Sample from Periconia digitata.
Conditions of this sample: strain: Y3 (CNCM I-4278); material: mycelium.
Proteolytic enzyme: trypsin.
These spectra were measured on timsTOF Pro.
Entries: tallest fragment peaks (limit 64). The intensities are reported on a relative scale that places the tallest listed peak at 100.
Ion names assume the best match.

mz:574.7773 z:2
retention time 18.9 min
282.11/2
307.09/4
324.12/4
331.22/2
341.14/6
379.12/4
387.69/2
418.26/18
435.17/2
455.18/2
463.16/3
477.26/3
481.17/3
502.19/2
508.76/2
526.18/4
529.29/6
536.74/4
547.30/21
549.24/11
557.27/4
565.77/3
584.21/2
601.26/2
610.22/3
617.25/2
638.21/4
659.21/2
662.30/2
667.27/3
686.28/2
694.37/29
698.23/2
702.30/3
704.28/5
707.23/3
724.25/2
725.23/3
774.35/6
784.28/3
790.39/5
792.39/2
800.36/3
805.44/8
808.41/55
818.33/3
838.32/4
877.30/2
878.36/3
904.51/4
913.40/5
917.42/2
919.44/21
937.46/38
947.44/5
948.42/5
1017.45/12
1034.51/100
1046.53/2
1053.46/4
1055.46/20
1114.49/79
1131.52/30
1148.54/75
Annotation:
y4 418.26
y5 +E 547.30
y6 +F 694.37
y7 +N 808.41
y8 +E 937.46
y9 +P 1034.51
b3 +NPE 341.14
b4 +N 455.18
b7 +FES 818.33
y5-H2O 529.29
y8-H2O 919.44
b3-NH3 324.12
b8-H2O 913.40
precursor-H2O^2 565.77
precursor 1148.54
int. PENFE 617.25
int. PENFES 704.28
Candidate: NPENFESLAK
Posterior probability: 0.99
Competing matches: none close
Modifications: none
Calculated monoisotopic mass: 1147.5510 Da
Precursor error: -9.5 ppm
Explained intensity: 58%
Organism: Periconia digitata
Stretches of unproven order: L8-K10